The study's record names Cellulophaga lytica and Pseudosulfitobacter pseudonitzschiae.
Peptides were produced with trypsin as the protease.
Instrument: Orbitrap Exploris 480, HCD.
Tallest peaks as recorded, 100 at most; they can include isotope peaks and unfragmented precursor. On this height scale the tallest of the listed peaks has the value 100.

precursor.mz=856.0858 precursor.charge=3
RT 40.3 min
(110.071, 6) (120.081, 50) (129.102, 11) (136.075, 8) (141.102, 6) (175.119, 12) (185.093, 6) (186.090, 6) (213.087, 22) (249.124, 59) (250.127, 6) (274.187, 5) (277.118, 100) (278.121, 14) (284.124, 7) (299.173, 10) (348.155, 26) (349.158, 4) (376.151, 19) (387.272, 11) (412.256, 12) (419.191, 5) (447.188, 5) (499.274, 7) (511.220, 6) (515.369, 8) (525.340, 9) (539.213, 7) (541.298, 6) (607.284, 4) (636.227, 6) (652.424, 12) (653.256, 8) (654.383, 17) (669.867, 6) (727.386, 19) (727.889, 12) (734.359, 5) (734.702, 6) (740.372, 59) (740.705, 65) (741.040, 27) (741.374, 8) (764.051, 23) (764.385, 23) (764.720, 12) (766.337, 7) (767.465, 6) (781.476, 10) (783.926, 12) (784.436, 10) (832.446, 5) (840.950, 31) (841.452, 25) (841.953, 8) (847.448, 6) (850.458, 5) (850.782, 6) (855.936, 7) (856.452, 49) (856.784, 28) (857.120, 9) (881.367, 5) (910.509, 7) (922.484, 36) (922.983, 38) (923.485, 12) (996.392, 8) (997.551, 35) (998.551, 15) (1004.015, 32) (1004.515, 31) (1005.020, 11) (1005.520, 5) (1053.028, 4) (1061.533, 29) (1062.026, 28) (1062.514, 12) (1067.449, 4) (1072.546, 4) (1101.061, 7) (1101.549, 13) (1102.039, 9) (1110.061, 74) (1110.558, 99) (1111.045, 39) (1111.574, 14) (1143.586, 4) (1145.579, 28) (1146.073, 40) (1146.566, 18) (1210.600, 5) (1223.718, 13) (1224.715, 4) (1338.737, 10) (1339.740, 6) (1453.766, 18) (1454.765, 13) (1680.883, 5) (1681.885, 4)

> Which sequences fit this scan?
FEAPDYYNIDDLLSEEHKLVR
Probability correct: 99%

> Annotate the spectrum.
175.119: y1 | 274.187: y2 | 387.272: y3 | 515.369: y4 | 652.424: y5 | 781.476: y6 | 910.509: y7 | 997.551: y8 | 499.274: y8^2 | 1223.718: y10 | 1338.737: y11 | 669.867: y11^2 | 1453.766: y12 | 727.386: y12^2 | 783.926: y13^2 | 1680.883: y14 | 840.950: y14^2 | 922.484: y15^2 | 1004.015: y16^2 | 1061.533: y17^2 | 1110.061: y18^2 | 740.372: y18^3 | 1145.579: y19^2 | 764.051: y19^3 | 277.118: b2 | 348.155: b3 | 832.446: y14-17^2 | 1053.028: y17-17^2 | 1101.061: y18-18^2 | 1101.549: y18-17^2 | 249.124: a2 | 185.093: internal PD-28 | 213.087: internal PD | 284.124: internal APD | 376.151: internal PDY | 447.188: internal APDY | 539.213: internal PDYY | 653.256: internal PDYYN | 766.337: internal PDYYNI | 110.071: H immonium | 120.081: F immonium | 136.075: Y immonium | 250.127: a2 isotope | 278.121: b2 isotope | 349.158: b3 isotope | 727.889: y12^2 isotope | 740.705: y18^3 isotope | 741.040: y18^3 2nd isotope | 741.374: y18^3 3rd isotope | 764.385: y19^3 isotope | 764.720: y19^3 2nd isotope | 841.452: y14^2 isotope | 841.953: y14^2 2nd isotope | 922.983: y15^2 isotope | 923.485: y15^2 2nd isotope | 998.551: y8 isotope | 1004.515: y16^2 isotope | 1005.020: y16^2 2nd isotope | 1005.520: y16^2 3rd isotope | 1062.026: y17^2 isotope | 1110.558: y18^2 isotope | 1146.073: y19^2 isotope | 1146.566: y19^2 2nd isotope | 1224.715: y10 isotope | 1339.740: y11 isotope | 1454.765: y12 isotope | 1681.885: y14 isotope